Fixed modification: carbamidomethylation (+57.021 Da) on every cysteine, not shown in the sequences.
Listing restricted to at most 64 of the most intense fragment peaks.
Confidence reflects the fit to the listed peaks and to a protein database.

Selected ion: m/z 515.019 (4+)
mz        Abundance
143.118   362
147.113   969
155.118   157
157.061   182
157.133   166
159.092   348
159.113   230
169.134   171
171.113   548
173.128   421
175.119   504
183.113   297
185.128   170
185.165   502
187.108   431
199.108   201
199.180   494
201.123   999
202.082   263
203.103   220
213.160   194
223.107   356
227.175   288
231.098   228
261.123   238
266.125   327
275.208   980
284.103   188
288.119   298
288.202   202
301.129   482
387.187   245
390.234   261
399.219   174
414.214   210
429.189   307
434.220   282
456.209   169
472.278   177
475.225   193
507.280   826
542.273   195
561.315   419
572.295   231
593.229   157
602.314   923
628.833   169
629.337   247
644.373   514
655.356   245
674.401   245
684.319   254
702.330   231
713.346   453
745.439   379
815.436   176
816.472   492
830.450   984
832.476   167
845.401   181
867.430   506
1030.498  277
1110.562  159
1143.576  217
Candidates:
1. VTEGLSDVILYHQPDDKK [0.99]
Elemental formula: C91H145N23O31
Share of listed intensity explained: 43%
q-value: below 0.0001
Protein: Synaptotagmin binding cytoplasmic RNA interacting protein (syncrip, A0A8P4KNR6)
Location: 297-314
Organism: Dicentrarchus labrax
Residues the ladder does not order: V1-T2, E3-G4, L5-D7, H12-Q13, P14-D15
Explained peaks: y(1)+ = 147.113, a(2)+ = 173.128, b(2)-H2O+ = 183.113, y(3)-NH3++ = 187.108, b(2)+ = 201.123, y(2)+ = 275.208, TEG internal = 288.119, b(4)+ = 387.187, y(3)+ = 390.234, LYH internal = 414.214, YHQ internal = 429.189, y(7)++ = 434.220, PDDK internal = 456.209, LYHQ internal = 542.273, y(9)++ = 572.295, y(5)+ = 602.314, y(10)++ = 628.833, y(10)++ isotope = 629.337, b(7)-H2O+ = 684.319, b(7)+ = 702.330, y(6)-NH3+ = 713.346, y(7)+ = 867.430, y(8)+ = 1030.498, y(9)+ = 1143.576

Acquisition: organism=Dicentrarchus labrax. Protease used: trypsin. The instrument used was Q Exactive.